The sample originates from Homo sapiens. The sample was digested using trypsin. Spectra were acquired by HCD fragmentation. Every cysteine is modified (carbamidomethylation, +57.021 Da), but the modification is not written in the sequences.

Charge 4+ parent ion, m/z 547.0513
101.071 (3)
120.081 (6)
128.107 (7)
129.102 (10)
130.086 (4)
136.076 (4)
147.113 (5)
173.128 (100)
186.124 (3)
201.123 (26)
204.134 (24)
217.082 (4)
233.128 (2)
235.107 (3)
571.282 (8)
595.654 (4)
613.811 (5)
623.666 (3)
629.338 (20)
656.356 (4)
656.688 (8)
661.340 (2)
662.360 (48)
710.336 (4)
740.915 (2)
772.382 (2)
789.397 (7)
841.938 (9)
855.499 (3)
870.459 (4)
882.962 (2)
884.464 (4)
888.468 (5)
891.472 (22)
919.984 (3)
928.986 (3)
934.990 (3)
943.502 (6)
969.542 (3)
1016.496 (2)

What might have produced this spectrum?
SIVTLQRGSLNQVQRWDGK
Confidence: firm

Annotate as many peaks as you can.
[(101.071, "imm Q"), (129.102, "y1-H2O"), (130.086, "y1-NH3"), (147.113, "y1"), (173.128, "a2"), (186.124, "y2-H2O"), (201.123, "b2"), (204.134, "y2"), (595.654, "y15 3+"), (613.811, "y10-NH3 2+"), (629.338, "y16 3+"), (661.340, "y5"), (662.360, "y17 3+"), (789.397, "y6"), (855.499, "b8"), (870.459, "y7-H2O"), (884.464, "y15-NH3 2+"), (888.468, "y7"), (934.990, "y16-NH3 2+"), (943.502, "y16 2+")]

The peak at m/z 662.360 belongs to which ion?
The peak at m/z 662.360 is assigned to y17 3+, which represents the last 17 residues (VTLQRGSLNQVQRWDGK), charge 3+.

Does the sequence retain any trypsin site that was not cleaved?
Missed after R7 and R15; count 2.

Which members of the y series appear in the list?
y1, y2, y5, y6, y7, y15, y16 and y17.